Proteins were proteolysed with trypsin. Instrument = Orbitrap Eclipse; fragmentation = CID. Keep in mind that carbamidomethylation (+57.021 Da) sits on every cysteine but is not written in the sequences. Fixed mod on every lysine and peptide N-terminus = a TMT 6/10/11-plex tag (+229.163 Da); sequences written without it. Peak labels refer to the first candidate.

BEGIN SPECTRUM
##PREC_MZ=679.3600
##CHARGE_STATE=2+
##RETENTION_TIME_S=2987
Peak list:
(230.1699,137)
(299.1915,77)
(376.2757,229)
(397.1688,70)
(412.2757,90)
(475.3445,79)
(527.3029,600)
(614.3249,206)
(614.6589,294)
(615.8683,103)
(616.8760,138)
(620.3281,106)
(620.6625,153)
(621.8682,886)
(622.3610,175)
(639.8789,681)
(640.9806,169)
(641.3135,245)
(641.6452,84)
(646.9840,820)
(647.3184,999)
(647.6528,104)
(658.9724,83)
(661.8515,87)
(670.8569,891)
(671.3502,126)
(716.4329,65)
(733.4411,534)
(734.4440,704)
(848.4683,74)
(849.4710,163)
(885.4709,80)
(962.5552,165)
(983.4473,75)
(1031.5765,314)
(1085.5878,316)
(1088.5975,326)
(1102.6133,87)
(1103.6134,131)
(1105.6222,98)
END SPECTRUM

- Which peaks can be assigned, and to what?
  376.28 y_1, 475.34 y_2, 733.44 y_5, 848.47 y_6, 397.17 b_1, 412.28 b_2-H3PO4, 527.30 b_3-H3PO4, 671.35 b_5-H3PO4, 230.17 tag ion

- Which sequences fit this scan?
  - S[+79.9663]IDGSNVK (confidence 99%)

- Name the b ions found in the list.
  b1.

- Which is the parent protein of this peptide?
  Uncharacterized protein (PF3D7_1021700, Q8IJI6), residues 1935 to 1942.